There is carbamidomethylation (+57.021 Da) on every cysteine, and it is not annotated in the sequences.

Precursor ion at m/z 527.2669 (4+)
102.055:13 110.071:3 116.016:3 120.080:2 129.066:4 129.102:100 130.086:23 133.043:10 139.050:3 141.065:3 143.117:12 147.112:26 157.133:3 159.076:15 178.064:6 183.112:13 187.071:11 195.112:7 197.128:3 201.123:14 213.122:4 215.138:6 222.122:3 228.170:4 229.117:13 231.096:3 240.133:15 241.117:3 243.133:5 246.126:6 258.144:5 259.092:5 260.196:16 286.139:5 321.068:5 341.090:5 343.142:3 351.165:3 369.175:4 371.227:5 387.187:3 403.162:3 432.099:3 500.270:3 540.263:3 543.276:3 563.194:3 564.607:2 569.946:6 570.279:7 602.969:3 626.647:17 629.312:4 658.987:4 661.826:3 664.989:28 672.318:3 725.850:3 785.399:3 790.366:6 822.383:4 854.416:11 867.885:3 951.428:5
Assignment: LDAVKEELEKECCIEIK (99%)
Modified residues: only the fixed ones; Molecular formula: C89H152N22O32S2; Calculated monoisotopic mass: 2105.0384 Da; Precursor error: +0.0 ppm; Explained intensity: 65%; Bond coverage: 12 of 16; From protein: Bm2004 (Bm2004, A0A0H5SPE4); Location: 84-100; Organism: Brugia malayi; Stretches of unproven order: L8-E9, C12-E15
Explained peaks: 147.112: y(1); 260.196: y(2); 822.383: y(6); 951.428: y(7); 540.263: y(8) 2+; 725.850: y(11) 2+; 790.366: y(12) 2+; 854.416: y(13) 2+; 569.946: y(13) 3+; 602.969: y(14) 3+; 626.647: y(15) 3+; 664.989: y(16) 3+; 229.117: b(2); 785.399: b(7); 129.102: y(1)-H2O; 130.086: y(1)-NH3; 371.227: y(3)-H2O; 201.123: a(2); 286.139: DAV internal; 369.175: KEE-H2O internal; 387.187: KEE internal; 403.162: CIE internal; 500.270: KEEL internal; 563.194: ECCI internal; 102.055: immonium E; 133.043: immonium C(cam); 570.279: y(13) 3+ M+1

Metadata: The sample material stems from Brugia malayi. Sample details: material: whole worms; time: adult male; treatment: PNGase F deglycosylation in 18O water; extract: total tryptic peptides (no enrichment). The proteins had been digested by trypsin. Data acquired on Q Exactive.